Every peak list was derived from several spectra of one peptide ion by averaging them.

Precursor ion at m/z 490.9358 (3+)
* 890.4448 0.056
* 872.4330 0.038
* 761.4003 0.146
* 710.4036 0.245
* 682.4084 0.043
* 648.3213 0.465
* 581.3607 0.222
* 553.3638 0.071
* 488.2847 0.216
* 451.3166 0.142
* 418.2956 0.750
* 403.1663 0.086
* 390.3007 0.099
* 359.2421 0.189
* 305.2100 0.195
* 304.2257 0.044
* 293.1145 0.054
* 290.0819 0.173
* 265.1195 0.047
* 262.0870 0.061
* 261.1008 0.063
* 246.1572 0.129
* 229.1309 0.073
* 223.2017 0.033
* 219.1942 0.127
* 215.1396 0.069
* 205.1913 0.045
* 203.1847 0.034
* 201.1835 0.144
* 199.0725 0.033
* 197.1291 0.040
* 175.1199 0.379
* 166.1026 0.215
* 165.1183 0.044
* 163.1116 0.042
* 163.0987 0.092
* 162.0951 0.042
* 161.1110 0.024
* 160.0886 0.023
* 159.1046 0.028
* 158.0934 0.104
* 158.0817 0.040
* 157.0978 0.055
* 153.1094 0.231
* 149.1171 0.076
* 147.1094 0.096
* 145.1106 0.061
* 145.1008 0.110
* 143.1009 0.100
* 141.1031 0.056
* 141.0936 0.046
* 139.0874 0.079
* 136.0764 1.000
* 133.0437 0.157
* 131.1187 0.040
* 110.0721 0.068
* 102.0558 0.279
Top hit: (itraq8)-LYELC(cam)EIAR
How sure: near certain, 99%
Modified residues: an iTRAQ 8-plex tag on the N-terminus and carbamidomethylation on C5
Molecular formula: C58[13C]7H107N16[15N]O19S
Share of listed intensity explained: 69%
From protein: Phosphopentomutase (deoB, P0A6K6)
Order taken from the database: none
Annotation:
* 136.0764 = Y immonium
* 418.2956 = b1
* 648.3213 = y5
* 175.1199 = y1
* 102.0558 = E immonium
* 710.4036 = b3
* 581.3607 = b2
* 488.2847 = y4
* 305.2100 = tag ion
* 359.2421 = y3
* 290.0819 = internal C(cam)E
* 133.0437 = C(cam) immonium
* 761.4003 = y6
* 246.1572 = y2
* 158.0934 = y1-NH3
* 390.3007 = a1
* 403.1663 = internal ELC(cam)
* 229.1309 = y2-NH3
* 553.3638 = a2
* 262.0870 = internal C(cam)E-CO
* 890.4448 = y7
* 293.1145 = internal YE
* 265.1195 = internal YE-CO
* 682.4084 = a3
* 872.4330 = y7-H2O

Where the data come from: Species: Escherichia coli. Fragmentation: HCD.